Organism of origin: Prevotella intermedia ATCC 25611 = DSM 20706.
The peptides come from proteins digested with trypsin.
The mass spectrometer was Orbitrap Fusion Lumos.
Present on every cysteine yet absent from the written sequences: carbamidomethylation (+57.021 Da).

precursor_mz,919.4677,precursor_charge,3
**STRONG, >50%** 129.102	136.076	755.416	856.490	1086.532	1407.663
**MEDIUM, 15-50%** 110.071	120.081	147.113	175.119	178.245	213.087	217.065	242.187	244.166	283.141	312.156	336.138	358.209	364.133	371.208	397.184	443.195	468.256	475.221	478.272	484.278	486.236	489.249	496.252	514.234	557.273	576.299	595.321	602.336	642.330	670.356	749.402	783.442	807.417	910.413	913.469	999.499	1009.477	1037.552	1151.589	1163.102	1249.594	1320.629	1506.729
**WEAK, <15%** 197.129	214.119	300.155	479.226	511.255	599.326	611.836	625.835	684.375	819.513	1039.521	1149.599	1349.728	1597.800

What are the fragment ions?
147.113 → y1 +K
244.166 → y2 +P
358.209 → y3 +N
489.249 → y4 +M
602.336 → y5 +I
749.402 → y6 +F
999.499 → y8 +SY
1086.532 → y9 +S
1249.594 → y10 +Y
1320.629 → y11 +A
1407.663 → y12 +S
1506.729 → y13 +V
242.187 → b2 +IK
684.375 → b6
755.416 → b7 +A
1037.552 → b10 +PGQ
1151.589 → b11 +N
576.299 → b11++
625.835 → b12++ +V
1349.728 → b13 +V
129.102 → y1-H2O
913.469 → p-H2O+++
213.087 → int PD
214.119 → int NV
283.141 → int PGQ
312.156 → int PDV
397.184 → int PGQN
443.195 → int PDVM
496.252 → int PGQNV
511.255 → int SYFI
514.234 → int PDVMA
595.321 → int PGQNVV
120.081 → imm(F)
136.076 → imm(Y)

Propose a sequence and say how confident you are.
IKPDVMAPGQNVVSAYSSYFIMNPK - very high, 99%